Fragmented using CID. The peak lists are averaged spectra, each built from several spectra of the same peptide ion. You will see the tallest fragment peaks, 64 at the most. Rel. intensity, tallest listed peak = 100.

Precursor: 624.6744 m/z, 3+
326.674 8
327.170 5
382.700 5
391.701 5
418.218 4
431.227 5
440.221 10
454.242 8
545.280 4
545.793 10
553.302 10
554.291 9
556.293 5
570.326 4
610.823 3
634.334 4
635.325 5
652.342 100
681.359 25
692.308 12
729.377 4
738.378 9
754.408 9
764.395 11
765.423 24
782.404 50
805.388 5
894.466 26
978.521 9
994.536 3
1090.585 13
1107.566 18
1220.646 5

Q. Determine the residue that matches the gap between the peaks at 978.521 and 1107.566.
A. Observed 129.045, residue mass 129.043, matched to glutamate (E).

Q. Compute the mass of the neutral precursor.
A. Taking the proton mass 1.00728 off the m/z and then multiplying by 3 gives 1871.001 Da.

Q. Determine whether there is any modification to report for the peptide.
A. No, none.

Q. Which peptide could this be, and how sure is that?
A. ARPDLQTPVELPTAAHR
Probability correct: 99%

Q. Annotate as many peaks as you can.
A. 454.24: y4; 652.34: y6; 326.67: y6²⁺; 765.42: y7; 894.47: y8; 1090.59: y10; 545.79: y10²⁺; 440.22: b4; 553.30: b5; 681.36: b6; 782.40: b7; 391.70: b7²⁺; 978.52: b9; 1107.57: b10; 554.29: b10²⁺; 1220.65: b11; 610.82: b11²⁺; 634.33: y6-H2O; 635.33: y6-NH3; 764.40: b7-H2O; 382.70: b7-H2O²⁺; 431.23: b8-H2O²⁺; 545.28: b10-H2O²⁺; 754.41: a7; 327.17: y6²⁺+i

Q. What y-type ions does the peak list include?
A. y4, y6, y7, y8 and y10.